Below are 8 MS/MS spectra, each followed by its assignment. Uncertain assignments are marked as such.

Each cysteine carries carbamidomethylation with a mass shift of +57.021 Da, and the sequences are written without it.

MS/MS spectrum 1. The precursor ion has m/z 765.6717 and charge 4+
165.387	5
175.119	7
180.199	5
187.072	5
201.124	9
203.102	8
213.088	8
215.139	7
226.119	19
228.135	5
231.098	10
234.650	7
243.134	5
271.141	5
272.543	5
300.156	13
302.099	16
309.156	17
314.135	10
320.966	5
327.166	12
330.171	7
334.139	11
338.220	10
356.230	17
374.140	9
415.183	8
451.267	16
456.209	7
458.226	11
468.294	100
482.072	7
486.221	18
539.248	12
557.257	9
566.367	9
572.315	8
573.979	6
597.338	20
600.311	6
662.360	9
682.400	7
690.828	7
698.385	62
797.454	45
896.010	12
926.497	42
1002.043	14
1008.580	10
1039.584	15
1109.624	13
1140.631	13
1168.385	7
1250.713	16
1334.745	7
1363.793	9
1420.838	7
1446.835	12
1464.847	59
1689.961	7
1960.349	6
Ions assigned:
y1 175.119
internal VT 201.124
internal TE-CO 203.102
internal TE-H2O 213.088
internal IT 215.139
b2-NH3 226.119
internal NI 228.135
internal TE 231.098
y4^2 234.650
internal LE 243.134
internal TPQ-H2O 309.156
internal TPQ 327.166
b3-H2O 338.220
b3 356.230
y4-NH3 451.267
internal PQTE 456.209
y4 468.294
internal PQTET 557.257
b5 566.367
y5 597.338
b12^2 682.400
y6 698.385
y7 797.454
b16^2 896.010
y8 926.497
b18-H2O^2 1002.043
y9 1039.584
y10 1140.631
b11 1250.713
b12 1363.793
b13-H2O 1446.835
b13 1464.847
b15 1689.961
Possible sequences: {"KNIPIKDLNVDITPQTETLEVTEPPVR": "99%"}
Precursor mass error: +0.9 ppm | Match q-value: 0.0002 | Precursor neutral mass: 3058.658 Da | Peptide ends: one end was not made by the enzyme

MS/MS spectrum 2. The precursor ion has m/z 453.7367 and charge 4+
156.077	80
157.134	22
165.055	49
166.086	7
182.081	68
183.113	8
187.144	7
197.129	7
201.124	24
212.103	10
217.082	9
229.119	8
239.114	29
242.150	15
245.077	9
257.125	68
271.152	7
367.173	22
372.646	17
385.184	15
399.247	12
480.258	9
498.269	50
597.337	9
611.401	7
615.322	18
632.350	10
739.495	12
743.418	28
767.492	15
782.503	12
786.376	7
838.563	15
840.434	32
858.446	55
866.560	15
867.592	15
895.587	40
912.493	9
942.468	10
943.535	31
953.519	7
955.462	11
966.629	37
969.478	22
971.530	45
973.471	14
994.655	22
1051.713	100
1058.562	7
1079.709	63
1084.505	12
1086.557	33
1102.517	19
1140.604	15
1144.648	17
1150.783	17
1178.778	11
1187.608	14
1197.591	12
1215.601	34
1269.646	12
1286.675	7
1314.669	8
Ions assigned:
y1 156.077
internal DI-CO 201.124
internal SE 217.082
internal DI 229.119
y2-H2O 239.114
internal LQ 242.150
internal DE 245.077
y2 257.125
b2 271.152
y3-H2O 367.173
y3 385.184
b3 399.247
y4-H2O 480.258
y4 498.269
y5 597.337
b5 615.322
b6 743.418
b7-H2O 840.434
b7 858.446
a8 943.535
b8-H2O 953.519
b8 971.530
a9 1058.562
b9 1086.557
a10 1187.608
b10 1215.601
a11 1286.675
b11 1314.669
Possible sequences: {"RNKSEKDIDEVLQTH": "99%"}
Precursor mass error: +0.2 ppm | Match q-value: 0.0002 | Precursor neutral mass: 1810.918 Da | Peptide ends: one end was not made by the enzyme

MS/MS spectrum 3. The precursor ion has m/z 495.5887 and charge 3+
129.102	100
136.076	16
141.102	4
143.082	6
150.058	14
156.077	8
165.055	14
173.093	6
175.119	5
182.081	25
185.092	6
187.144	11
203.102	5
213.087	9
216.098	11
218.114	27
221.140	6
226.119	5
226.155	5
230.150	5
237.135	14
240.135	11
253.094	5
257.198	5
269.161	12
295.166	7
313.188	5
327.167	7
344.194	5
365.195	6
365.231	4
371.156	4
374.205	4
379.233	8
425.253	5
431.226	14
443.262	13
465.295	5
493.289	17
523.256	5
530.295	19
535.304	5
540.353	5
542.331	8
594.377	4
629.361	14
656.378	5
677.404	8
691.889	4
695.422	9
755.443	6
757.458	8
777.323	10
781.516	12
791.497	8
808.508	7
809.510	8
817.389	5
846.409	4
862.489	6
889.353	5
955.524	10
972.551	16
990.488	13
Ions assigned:
y1 150.058
b2-NH3 240.135
a4 465.295
b4 493.289
y5 523.256
b8-NH3 846.409
Possible sequences: {"KQVHPDTGVSSKAM": "60%", "other": "40%"}
Precursor neutral mass: 1483.744 Da

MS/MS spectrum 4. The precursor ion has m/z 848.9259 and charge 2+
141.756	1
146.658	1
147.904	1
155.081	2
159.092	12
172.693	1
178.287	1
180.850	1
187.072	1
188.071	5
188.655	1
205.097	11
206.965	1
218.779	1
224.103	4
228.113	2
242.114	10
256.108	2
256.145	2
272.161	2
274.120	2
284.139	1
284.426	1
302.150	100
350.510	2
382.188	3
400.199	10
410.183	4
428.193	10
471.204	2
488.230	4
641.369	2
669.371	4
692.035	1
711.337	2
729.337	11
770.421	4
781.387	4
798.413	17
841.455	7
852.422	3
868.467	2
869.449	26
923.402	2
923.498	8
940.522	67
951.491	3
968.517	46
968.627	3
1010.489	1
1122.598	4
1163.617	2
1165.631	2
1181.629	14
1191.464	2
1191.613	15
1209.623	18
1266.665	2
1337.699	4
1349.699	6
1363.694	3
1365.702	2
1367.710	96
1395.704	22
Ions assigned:
internal PG 155.081
immonium W 159.092
internal GE 187.072
y1 205.097
internal PGS-H2O 224.103
internal PGS 242.114
internal SW-H2O 256.108
internal SW 274.120
y2-H2O 284.139
y2 302.150
internal PGSW 428.193
y3 488.230
a6 641.369
b6 669.371
y6 729.337
a7 770.421
b7-NH3 781.387
b7 798.413
a8 841.455
b8-NH3 852.422
b8 869.449
a9 940.522
b9-NH3 951.491
b9 968.517
b11 1122.598
a12 1181.629
b12-H2O 1191.613
b12 1209.623
a13 1367.710
b13 1395.704
Possible sequences: {"RIVNGEEAVPGSWPW": "99%"}
Precursor mass error: +0.2 ppm | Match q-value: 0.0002 | Precursor neutral mass: 1695.837 Da | Peptide ends: one end was not made by the enzyme

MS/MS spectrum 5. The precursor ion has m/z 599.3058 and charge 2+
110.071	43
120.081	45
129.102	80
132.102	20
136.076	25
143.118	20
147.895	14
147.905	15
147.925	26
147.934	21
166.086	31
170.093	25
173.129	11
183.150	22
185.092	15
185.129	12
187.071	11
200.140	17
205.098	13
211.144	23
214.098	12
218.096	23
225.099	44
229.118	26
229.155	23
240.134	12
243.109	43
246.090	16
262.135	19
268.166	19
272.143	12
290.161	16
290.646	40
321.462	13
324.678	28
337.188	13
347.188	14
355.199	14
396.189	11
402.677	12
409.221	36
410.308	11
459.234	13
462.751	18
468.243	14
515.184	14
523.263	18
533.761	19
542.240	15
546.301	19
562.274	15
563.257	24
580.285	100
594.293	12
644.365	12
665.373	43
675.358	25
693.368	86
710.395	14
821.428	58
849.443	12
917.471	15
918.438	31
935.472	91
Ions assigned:
immonium H 110.071
y1 132.102
internal LA 185.129
internal NM-CO 218.096
b2 225.099
internal QN 243.109
internal NM 246.090
b5^2 262.135
b6^2 290.646
b7^2 347.188
b4 409.221
b9-H2O^2 459.234
b9^2 468.243
b5 523.263
b10^2 533.761
b6-H2O 562.274
b6-NH3 563.257
b6 580.285
a7 665.373
b7 693.368
b8 821.428
b9-NH3 918.438
b9 935.472
Possible sequences: {"HSLANGLQNML": "99%"}
Precursor mass error: -0.1 ppm | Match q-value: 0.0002 | Precursor neutral mass: 1196.597 Da | Peptide ends: one end was not made by the enzyme

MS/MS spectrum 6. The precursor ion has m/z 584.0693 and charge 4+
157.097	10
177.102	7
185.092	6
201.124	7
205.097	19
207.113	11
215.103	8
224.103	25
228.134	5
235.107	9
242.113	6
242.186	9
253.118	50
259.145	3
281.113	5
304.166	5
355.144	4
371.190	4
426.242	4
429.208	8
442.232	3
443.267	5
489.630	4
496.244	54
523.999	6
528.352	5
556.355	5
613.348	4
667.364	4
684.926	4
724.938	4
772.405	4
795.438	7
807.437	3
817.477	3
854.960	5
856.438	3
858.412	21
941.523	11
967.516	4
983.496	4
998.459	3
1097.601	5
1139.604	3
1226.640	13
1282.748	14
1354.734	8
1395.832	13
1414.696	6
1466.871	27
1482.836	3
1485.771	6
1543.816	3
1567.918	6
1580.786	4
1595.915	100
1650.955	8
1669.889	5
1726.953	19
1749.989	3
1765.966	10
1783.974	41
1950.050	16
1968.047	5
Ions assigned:
internal PS-CO 157.097
internal PS 185.092
internal SI 201.124
internal GPS-H2O 224.103
y2-H2O 235.107
internal GPS 242.113
b2 242.186
y2 253.118
internal TATP 371.190
b14^3 489.630
b5 528.352
b14-H2O^2 724.938
b12 1282.748
b13 1395.832
b14 1466.871
a15 1567.918
b15 1595.915
b16 1726.953
b17-H2O 1765.966
b17 1783.974
b19-H2O 1950.050
b19 1968.047
Possible sequences: {"LKKSATATPRVELAEMGPSISF": "90%"}
Precursor mass error: +0.9 ppm | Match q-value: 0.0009 | Precursor neutral mass: 2332.248 Da | Peptide ends: one end was not made by the enzyme

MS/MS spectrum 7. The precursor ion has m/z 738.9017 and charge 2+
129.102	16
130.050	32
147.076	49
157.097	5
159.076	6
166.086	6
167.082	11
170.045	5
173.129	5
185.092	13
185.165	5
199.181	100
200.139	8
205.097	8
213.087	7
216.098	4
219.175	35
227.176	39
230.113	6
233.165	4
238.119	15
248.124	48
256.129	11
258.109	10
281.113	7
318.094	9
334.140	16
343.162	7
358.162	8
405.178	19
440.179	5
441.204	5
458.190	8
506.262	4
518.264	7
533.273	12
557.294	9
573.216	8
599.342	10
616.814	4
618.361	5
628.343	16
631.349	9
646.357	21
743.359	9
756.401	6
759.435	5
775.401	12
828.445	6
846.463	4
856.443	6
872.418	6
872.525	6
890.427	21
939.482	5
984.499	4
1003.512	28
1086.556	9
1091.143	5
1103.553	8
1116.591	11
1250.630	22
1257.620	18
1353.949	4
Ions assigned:
y1-NH3 130.050
y1 147.076
a2 199.181
internal AK 200.139
internal FG 205.097
b2 227.176
y2-H2O 230.113
y2 248.124
internal GEA 258.109
internal FGE 334.140
internal IED 358.162
internal FGEA 405.178
y11-H2O^2 616.814
b6 631.349
b7 759.435
y7-H2O 828.445
y7 846.463
b8 872.525
y10 1103.553
b10 1116.591
y11 1250.630
Possible sequences: {"IIFGEAKIEDLTQ": "99%"}
Precursor mass error: +1.1 ppm | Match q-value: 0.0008 | Precursor neutral mass: 1475.789 Da | Peptide ends: one end was not made by the enzyme

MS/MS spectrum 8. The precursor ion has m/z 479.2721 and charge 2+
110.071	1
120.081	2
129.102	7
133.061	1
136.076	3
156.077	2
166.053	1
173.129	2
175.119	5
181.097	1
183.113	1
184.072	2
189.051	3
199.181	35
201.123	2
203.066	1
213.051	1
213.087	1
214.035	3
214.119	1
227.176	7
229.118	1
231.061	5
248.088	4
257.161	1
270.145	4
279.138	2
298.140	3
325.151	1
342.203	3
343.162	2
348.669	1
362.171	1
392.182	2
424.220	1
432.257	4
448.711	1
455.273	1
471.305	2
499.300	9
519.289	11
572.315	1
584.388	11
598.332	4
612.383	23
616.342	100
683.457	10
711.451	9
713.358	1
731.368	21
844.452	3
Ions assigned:
internal TV-CO 173.129
y1 175.119
internal TV-H2O 183.113
a2 199.181
internal TV 201.123
internal DP 213.087
b2 227.176
internal ID 229.118
y2-NH3 257.161
b3 342.203
internal PSGT 343.162
y4 432.257
y5 519.289
y6-H2O 598.332
y6 616.342
y7-H2O 713.358
y7 731.368
y8 844.452
Possible sequences: {"LIDPSGTVR": "99%"}
Precursor mass error: +0.6 ppm | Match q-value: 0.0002 | Precursor neutral mass: 956.530 Da | Peptide ends: one end was not made by the enzyme

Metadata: The sample comes from Caenorhabditis elegans. Enzyme: chymotrypsin.